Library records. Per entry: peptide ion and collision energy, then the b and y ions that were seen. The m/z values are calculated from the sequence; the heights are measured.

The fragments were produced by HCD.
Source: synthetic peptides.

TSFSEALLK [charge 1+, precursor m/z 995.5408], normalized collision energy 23
260.197 5 y2
336.155 2 b3
373.281 27 y3
444.318 35 y4
552.230 4 b5
573.361 9 y5
623.267 44 b6
660.393 13 y6
736.351 100 b7
807.461 10 y7
849.435 63 b8

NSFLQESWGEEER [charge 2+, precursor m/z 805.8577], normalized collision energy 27
175.119 9 y1
202.082 25 b2
304.162 11 y2
349.151 100 b3
433.204 14 y3
462.235 22 b4
562.247 8 y4
575.244 6 y9(2+)
590.293 8 b5
619.268 53 y5
631.786 5 y10(2+)
705.320 6 y11(2+)
719.336 9 b6
748.836 2 y12(2+)
805.348 45 y6
806.368 24 b7
892.380 76 y7
1021.422 86 y8
1149.481 97 y9
1262.565 60 y10
1409.633 13 y11

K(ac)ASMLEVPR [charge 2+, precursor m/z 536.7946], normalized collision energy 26
175.119 2 y1
242.150 37 b2
272.172 23 y2
329.182 18 b3
371.240 12 y3
460.222 3 b4
500.283 18 y4
573.307 3 b5
613.367 24 y5
702.349 4 b6
744.407 18 y6
801.417 4 b7
831.439 100 y7
902.476 22 y8

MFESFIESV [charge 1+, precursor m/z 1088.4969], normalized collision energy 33
118.086 8 y1
205.118 11 y2
279.116 100 b2
408.159 56 b3
495.191 46 b4
642.259 12 b5
755.343 5 b6

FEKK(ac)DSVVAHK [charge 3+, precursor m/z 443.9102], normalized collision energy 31
147.113 21 y1
227.642 10 y4(2+)
277.118 17 b2
277.176 3 y5(2+)
284.172 49 y2
320.692 3 y6(2+)
345.676 12 b5(2+)
355.209 59 y3
378.206 2 y7(2+)
389.193 12 b6(2+)
405.213 3 b3
454.277 100 y4
463.259 8 y8(2+)
527.306 27 y9(2+)
553.346 20 y5
575.319 10 b4
591.828 14 y10(2+)
640.378 16 y6
690.346 15 b5
755.405 14 y7
777.378 21 b6
876.446 8 b7
925.510 12 y8
1046.552 2 b9

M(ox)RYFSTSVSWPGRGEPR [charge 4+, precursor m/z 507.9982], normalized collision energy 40
175.119 34 y1
234.107 1 b3(2+)
272.172 100 y2
304.144 8 b2
384.709 26 y7(2+)
458.236 5 y4
467.207 14 b3
477.749 10 y8(2+)
521.265 51 y9(2+)
570.799 17 y10(2+)
614.315 23 y11(2+)
664.839 6 y12(2+)
701.308 7 b5
768.411 4 y7
802.355 2 b6
889.387 3 b7
1041.522 1 y9

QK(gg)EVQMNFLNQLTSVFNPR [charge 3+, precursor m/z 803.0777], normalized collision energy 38
175.119 16 y1
272.172 35 y2
300.161 2 b4(2+)
364.190 3 b5(2+)
371.204 4 b2
386.215 14 y3
429.711 1 b6(2+)
486.732 4 b7(2+)
500.246 9 b3
533.283 30 y4
560.266 4 b8(2+)
599.315 7 b4
632.352 15 y5
719.383 46 y6
727.373 9 b5
820.431 100 y7
858.414 7 b6
933.515 46 y8
972.457 7 b7
1061.574 20 y9
1119.525 4 b8
1175.617 29 y10
1288.701 6 y11

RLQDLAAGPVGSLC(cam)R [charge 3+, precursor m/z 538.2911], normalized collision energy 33
175.119 5 y1
257.143 1 b4(2+)
313.685 5 b5(2+)
335.150 3 y2
349.203 8 b6(2+)
384.722 5 b7(2+)
394.708 32 y7(2+)
398.251 1 b3
413.233 5 b8(2+)
423.219 5 y8(2+)
448.234 5 y3
461.759 1 b9(2+)
513.278 28 b4
535.266 14 y4
592.287 100 y5
626.362 25 b5
691.356 30 y6
697.399 44 b6
768.436 21 b7
788.408 27 y7
825.458 62 b8
845.430 16 y8
916.467 8 y9
987.504 2 y10

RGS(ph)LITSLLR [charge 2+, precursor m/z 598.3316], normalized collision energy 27
175.119 55 y1
214.130 42 b2
288.203 10 y2
381.128 26 b3
401.287 11 y3
488.319 16 y4
494.212 6 b4
607.296 35 b5
702.451 34 y6
815.535 100 y7
908.460 13 b8
982.533 27 y8
1021.544 33 b9

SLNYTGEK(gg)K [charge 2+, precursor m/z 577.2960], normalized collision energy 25
147.113 7 y1
201.123 43 b2
315.166 37 b3
389.251 13 y2
420.217 4 y6(2+)
477.238 54 y7(2+)
478.230 15 b4
518.293 4 y3
533.780 7 y8(2+)
575.315 48 y4
579.277 9 b5
676.362 95 y5
765.341 4 b7
839.426 63 y6
953.469 100 y7
1007.479 5 b8